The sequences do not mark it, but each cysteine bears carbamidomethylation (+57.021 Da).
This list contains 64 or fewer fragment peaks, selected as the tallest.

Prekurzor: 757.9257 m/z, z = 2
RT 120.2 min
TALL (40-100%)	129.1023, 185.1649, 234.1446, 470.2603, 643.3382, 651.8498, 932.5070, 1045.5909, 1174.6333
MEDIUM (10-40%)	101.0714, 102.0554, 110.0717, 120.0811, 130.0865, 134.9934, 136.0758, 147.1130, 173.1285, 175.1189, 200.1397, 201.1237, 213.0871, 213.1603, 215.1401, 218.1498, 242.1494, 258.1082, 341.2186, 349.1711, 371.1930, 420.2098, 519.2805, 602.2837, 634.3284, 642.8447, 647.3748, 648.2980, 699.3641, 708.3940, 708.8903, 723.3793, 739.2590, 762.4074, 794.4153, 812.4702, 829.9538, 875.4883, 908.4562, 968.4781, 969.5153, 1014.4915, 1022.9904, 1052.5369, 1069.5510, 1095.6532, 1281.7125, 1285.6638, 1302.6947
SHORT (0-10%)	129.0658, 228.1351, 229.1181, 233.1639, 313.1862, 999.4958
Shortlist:
  VIQELGLDKVADSK (high, 99%)
PTMs: none | Error: +1.1 ppm | Cleavages seen: 13 of 13 | From protein: Broad substrate specificity ATP-binding cassette transporter ABCG2 (ABCG2, Q9UNQ0) | Location: 164-177 | Organism: Homo sapiens | Neutral mass: 1513.837 Da | Residues the ladder does not order: none
Fragment ions: 101.07 = immonium Q; 102.06 = immonium E; 129.10 = y1-H2O; 130.09 = y1-NH3; 147.11 = y1; 185.16 = a2; 201.12 = int. LD-CO; 213.16 = b2; 229.12 = int. LD; 234.14 = y2; 242.15 = int. IQ; 258.11 = int. QE; 341.22 = b3; 349.17 = y3; 371.19 = int. IQE; 420.21 = y4; 470.26 = b4; 519.28 = y5; 642.84 = y12-H2O^2; 643.34 = y12-NH3^2; 647.37 = y6; 651.85 = y12^2; 708.39 = y13^2; 708.89 = y13^2 13C; 762.41 = y7; 875.49 = y8; 932.51 = y9; 1045.59 = y10; 1095.65 = b10; 1174.63 = y11; 1281.71 = b12; 1285.66 = y12-NH3; 1302.69 = y12

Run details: Organism: Homo sapiens. Sample conditions: strain: HCC1937; material: cells; extract: HLA class I bound peptides (immunoprecipitation); method: Q Exactive. MS2 fragmentation method: HCD.